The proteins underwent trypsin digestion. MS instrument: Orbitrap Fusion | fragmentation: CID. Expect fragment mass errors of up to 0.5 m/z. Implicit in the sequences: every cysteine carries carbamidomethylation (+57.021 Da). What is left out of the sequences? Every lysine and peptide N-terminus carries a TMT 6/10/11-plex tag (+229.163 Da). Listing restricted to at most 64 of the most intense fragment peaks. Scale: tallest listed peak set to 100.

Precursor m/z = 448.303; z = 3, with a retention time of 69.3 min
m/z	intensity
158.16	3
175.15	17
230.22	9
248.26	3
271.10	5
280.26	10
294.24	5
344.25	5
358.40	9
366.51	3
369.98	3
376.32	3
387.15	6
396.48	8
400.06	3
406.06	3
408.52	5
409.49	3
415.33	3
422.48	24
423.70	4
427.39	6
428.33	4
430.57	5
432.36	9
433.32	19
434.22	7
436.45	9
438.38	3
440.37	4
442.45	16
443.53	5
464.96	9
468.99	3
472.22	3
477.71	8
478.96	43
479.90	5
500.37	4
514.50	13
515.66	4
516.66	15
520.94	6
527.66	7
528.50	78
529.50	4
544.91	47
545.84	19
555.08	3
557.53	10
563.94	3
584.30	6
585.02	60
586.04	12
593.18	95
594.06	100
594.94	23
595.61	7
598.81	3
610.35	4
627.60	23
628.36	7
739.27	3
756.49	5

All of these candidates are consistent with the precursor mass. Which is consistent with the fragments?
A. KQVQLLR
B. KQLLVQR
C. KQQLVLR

Result: C, KQQLVLR.

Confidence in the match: 99%
What each peak is: b5²⁺ 528.50, b6²⁺ 585.02, b4²⁺ 478.96, b3²⁺ 422.48, y1 175.15, prec-H2O³⁺ 442.45, b2²⁺ 358.40, y3 387.15, y6 756.49, y4 500.37